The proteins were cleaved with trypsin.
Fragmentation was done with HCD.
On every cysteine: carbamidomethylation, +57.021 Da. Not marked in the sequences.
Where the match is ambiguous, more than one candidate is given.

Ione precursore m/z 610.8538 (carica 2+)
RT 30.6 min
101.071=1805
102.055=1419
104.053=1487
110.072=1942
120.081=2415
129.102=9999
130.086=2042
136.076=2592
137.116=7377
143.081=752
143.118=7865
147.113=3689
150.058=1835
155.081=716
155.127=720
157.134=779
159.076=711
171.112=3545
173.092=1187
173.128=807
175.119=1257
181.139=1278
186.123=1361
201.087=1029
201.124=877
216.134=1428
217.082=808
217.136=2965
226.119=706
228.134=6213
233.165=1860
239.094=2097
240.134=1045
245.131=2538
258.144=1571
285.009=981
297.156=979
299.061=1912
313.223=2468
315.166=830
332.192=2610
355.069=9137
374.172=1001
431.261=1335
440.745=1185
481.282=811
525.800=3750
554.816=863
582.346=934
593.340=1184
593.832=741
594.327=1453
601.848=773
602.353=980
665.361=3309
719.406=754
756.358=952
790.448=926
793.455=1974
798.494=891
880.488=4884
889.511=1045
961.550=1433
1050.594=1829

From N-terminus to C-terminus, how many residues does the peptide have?
A total of 12 residues.

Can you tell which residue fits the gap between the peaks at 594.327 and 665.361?
A difference of 71.034 is observed; it matches alanine (A), residue mass 71.037.

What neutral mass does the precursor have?
In daltons, 1219.693, from (m/z − 1.00728) × 2.

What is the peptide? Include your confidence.
GLGLSKAYVGQK (confidence 99%)

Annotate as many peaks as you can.
101.071 Q immonium
129.102 y1-H2O
130.086 y1-NH3
136.076 Y immonium
143.118 a2
147.113 y1
171.112 b2
173.128 int LS-CO
201.124 int LS
216.134 int SK
228.134 b3
258.144 y2-NH3
315.166 y3-NH3
332.192 y3
431.261 y4
440.745 y8 2+
525.800 y10 2+
582.346 y11 2+
594.327 y5
601.848 precursor-H2O 2+
602.353 precursor-H2O 2+ iso1
665.361 y6
790.448 b8
793.455 y7
880.488 y8
889.511 b9
1050.594 y10